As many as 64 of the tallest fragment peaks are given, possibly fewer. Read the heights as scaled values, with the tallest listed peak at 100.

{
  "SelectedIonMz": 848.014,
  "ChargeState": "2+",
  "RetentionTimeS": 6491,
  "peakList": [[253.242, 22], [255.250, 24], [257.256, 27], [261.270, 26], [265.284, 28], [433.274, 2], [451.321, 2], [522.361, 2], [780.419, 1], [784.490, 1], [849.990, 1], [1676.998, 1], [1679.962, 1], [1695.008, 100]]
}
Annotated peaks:
m/z 451.321: y1
m/z 433.274: b1
Candidate: [TMTpro]-QLSGQLAELK[TMTpro]
Certainty: low, 60%
Other candidates: something unlisted (low, 40%)
Observed mass: 1694.013 Da

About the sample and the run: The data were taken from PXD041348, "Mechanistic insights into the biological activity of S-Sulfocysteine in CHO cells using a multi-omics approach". organism=Cricetulus griseus. The study examines how S-sulfocysteine, a cysteine derivative used in feeds, is taken up and metabolized by antibody-producing CHO-K1 GS cells during a fed-batch process. Cells fed cysteine or S-sulfocysteine were sampled over culture days for metabolomics and TMT-based proteomics. These runs are high-pH fractions of one TMT-multiplexed day-10 proteome sample. Recorded for this sample: run type: fraction series; strain: CHO-K1 GS; material: cells; extract: tryptic peptides, high pH reversed-phase fraction; fraction: fraction 3. Digestion was done with trypsin. Measurements were performed with timsTOF Pro as the instrument.